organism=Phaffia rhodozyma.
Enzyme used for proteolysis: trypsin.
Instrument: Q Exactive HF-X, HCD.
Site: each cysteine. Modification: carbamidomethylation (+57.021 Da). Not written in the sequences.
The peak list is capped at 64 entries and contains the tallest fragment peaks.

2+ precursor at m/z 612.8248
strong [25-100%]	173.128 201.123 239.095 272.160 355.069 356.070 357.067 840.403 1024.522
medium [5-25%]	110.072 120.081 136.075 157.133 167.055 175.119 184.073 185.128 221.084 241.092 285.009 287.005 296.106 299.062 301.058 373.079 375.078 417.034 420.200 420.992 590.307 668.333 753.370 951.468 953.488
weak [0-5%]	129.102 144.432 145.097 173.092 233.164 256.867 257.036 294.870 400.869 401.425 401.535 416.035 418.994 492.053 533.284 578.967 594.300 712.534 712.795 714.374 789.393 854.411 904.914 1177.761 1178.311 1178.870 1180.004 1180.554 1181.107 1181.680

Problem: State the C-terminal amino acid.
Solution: R = arginine.

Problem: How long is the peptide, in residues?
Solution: Peptide length = 11 residues.

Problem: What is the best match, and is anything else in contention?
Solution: SIALSYGIMNR
Confidence in the match: 0.99
Close rivals: none

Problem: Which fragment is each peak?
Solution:
immonium Y 136.075
a2+ 173.128
y1+ 175.119
b2+ 201.123
b3+ 272.160
y3+ 420.200
y4+ 533.284
y5+ 590.307
y6+ 753.370
y7+ 840.403
y8+ 953.488
y9+ 1024.522

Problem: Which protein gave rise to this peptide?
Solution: Predicted tubulin-tyrosine ligase (A0A0F7SIZ8), residues 153 to 163.

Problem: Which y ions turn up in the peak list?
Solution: y1, y3, y4, y5, y6, y7, y8 and y9.

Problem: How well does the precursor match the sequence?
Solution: The expected m/z is 612.8239, making the error +1.5 ppm.